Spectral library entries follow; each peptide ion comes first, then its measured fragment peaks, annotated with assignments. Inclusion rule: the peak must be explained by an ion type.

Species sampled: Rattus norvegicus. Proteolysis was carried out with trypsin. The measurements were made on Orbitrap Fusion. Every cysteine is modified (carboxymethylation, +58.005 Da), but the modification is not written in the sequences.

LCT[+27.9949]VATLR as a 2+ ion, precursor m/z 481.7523
[175.12] 34 y1
[247.11] 90 a2
[271.18] 11 y2-NH3
[275.11] 15 b2
[389.26] 14 y3
[404.15] 10 b3
[460.30] 49 y4
[559.37] 28 y5
[670.40] 43 y6-H2O
[688.41] 51 y6
[849.43] 100 y7
Chance of being right: 90%